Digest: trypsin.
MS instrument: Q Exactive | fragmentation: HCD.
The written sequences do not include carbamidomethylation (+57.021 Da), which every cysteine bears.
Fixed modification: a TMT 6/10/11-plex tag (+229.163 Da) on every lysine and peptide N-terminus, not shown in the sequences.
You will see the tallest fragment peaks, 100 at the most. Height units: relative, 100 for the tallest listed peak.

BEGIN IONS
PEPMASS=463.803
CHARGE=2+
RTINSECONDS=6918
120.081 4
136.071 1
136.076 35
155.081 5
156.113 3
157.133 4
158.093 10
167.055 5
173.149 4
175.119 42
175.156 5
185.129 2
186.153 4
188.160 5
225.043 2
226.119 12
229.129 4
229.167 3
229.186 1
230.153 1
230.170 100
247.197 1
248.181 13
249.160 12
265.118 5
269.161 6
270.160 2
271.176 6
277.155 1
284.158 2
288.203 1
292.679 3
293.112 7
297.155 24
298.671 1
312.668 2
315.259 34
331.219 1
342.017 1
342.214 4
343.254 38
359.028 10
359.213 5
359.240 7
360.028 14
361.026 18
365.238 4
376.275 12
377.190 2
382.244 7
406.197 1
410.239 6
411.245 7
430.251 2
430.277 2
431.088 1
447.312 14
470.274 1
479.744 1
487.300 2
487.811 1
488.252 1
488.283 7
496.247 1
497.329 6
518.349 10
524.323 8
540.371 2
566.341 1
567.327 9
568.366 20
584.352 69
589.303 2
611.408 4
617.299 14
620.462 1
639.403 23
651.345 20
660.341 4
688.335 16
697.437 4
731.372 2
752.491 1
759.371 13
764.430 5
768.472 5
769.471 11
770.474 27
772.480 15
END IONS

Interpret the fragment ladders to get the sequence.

The 2+ precursor at m/z 463.803 corresponds to a neutral mass of 925.591 Da.

The y ladder begins at 19.018 (water plus a proton) and is read from the C-terminus:
y1 175.119: +156.101 = R
y2 288.203: +113.084 = L/I
y3 359.240: +71.037 = A
y4 430.277: +71.037 = A
y5 487.300: +57.023 = G
y6 584.352: +97.052 = P
Remainder from the last y ion to MH+: 342.25 = L/I with the terminal +229.16

Starting from a proton (1.007), the b series reads from the N-terminus:
b1 343.254: +342.247 = L/I with the terminal +229.16
b3 497.329: +154.075 = tentatively G + P, order unknown
b4 568.366: +71.037 = A
b5 639.403: +71.037 = A
b6 752.491: +113.088 = L/I
(MH+ - H2O) less the final b ion: 156.10 = R

The sequence assigned to this spectrum is IPGAAIR, and its computed mass is 925.591 Da. The steps do not tell L from I, so the letters chosen there are not shown by the ladders.

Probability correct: 99%
Peak assignments: [(230.170, "tag ion"), (584.352, "y6"), (175.119, "y1"), (343.254, "b1"), (315.259, "a1"), (297.155, "internal-PGAA"), (639.403, "b5"), (568.366, "b4"), (226.119, "internal-PGA"), (158.093, "y1-NH3"), (567.327, "y6-NH3"), (359.240, "y3"), (410.239, "internal-PGAAI"), (271.176, "y2-NH3"), (497.329, "b3"), (342.214, "y3-NH3"), (611.408, "a5"), (292.679, "y6^2+"), (430.277, "y4"), (487.300, "y5"), (540.371, "a4"), (288.203, "y2"), (752.491, "b6"), (470.274, "y5-NH3")]